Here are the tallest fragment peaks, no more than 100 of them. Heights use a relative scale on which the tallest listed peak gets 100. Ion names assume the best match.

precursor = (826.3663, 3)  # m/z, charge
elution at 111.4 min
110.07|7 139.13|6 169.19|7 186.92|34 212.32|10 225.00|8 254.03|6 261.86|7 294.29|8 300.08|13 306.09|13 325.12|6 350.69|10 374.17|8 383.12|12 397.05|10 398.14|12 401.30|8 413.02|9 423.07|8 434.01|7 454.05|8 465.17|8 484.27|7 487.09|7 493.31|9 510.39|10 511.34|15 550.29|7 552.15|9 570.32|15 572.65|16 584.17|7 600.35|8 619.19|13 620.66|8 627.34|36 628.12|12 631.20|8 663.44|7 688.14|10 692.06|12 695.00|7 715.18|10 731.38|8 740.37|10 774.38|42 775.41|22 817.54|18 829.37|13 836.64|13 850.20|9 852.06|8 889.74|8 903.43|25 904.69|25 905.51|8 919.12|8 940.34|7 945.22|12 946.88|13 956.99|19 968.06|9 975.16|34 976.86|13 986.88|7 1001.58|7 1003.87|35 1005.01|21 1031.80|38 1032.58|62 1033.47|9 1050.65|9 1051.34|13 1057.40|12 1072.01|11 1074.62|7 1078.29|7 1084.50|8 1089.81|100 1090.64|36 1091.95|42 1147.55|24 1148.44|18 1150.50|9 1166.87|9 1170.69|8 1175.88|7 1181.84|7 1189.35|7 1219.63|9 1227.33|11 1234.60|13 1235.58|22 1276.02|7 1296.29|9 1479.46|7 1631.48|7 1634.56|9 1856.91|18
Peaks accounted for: {"y3++ +TFR": 212.32, "y4 +F": 570.32, "y5 +G": 627.34, "y6 +F": 774.38, "y7 +E": 903.43, "y8 +F": 1050.65, "y9 +P": 1147.55, "y10 +S": 1234.60, "y13++ +HFD": 817.54, "y15++ +GS": 889.74, "y17++ +GG": 946.88, "y18++ +G": 975.16, "y19++ +G": 1003.87, "y20++ +G": 1031.80, "y21++ +N[+0.9840]": 1089.81, "b2 +EG": 186.92, "b3 +L": 300.08, "b9++": 350.69, "b2-H2O": 169.19, "b4-NH3": 398.14, "immonium H": 110.07, "y6 isotope": 775.41, "y9 isotope": 1148.44}
Peptide: EGLN[+0.9840]GGGGGGSHFDSPFEFGFTFR
ID confidence: 0.90
Modifications: deamidation on N4 | Formula: C112H149N29O36 | Monoisotopic mass: 2476.0720 Da | Protein: DnaJ homolog subfamily B member 6 (DNAJB6, O75190) | Location: 71-94 | Protein's organism: Homo sapiens

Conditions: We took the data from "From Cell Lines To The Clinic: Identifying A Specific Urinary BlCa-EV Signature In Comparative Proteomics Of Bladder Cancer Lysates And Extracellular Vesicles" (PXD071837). The sample was taken from Homo sapiens. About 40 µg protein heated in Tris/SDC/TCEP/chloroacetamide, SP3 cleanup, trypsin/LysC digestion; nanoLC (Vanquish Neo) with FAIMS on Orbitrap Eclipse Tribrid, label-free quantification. Proteolysis was carried out with trypsin. MS/MS on Orbitrap Eclipse, fragmentation by HCD. Fragment tolerance: 0.5 m/z.